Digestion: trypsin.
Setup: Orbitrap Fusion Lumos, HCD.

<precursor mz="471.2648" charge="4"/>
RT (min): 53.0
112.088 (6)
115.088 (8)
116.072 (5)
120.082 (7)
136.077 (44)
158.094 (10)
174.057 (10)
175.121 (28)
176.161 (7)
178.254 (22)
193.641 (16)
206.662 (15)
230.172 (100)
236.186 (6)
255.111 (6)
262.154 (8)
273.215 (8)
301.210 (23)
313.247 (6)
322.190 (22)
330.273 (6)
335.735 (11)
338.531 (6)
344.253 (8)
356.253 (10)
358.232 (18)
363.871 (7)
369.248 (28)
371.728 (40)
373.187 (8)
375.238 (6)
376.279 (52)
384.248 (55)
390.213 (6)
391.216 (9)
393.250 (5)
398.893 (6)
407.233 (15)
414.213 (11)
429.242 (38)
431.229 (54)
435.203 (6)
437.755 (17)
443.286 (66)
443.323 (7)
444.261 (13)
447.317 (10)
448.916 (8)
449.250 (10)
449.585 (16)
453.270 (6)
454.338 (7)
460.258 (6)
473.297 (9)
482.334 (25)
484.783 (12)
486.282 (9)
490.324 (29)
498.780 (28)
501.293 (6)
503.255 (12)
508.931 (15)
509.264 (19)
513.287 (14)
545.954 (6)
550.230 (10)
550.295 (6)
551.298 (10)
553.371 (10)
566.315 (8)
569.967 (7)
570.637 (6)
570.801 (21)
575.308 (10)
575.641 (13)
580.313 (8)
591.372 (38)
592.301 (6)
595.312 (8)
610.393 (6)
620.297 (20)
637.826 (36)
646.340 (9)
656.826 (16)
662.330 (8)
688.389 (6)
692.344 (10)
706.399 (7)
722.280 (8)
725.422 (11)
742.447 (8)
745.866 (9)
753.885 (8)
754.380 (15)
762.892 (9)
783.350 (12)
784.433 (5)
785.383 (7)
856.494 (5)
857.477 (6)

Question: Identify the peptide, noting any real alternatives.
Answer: (+229.16)-RLAGDDRYDTNK(+229.16), 0.99

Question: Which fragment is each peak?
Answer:
ion	m/z
y1	376.279
y2	490.324
y3	591.372
y4	706.399
y6++	513.287
y7++	570.801
y9++	656.826
y10++	692.344
b1++	193.641
b5	742.447
b5++	371.728
b6	857.477
b6++	429.242
b7+++	338.531
b9++	646.340
b9+++	431.229
b11++	753.885
y2-NH3	473.297
y4-H2O	688.389
b2-NH3	482.334
b3-NH3	553.371
b4-NH3	610.393
b5-NH3	725.422
b7-NH3++	498.780
b8-NH3++	580.313
b9-NH3++	637.826
DRY internal	435.203
DDRY internal	550.230
immonium R-NH3	112.088
immonium Y	136.077
tag ion	230.172

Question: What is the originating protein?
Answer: Putative cell wall binding repeat 2-containing protein (Dhaf_4483, B8FWI6), residues 213 to 224.

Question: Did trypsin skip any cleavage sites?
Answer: 2 missed: after R1 and R7.

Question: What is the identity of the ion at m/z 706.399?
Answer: m/z 706.399, ion y4, the last 4 residues (DTNK), charge 1+.

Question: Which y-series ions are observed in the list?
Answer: y1, y2, y3, y4, y6, y7, y9 and y10.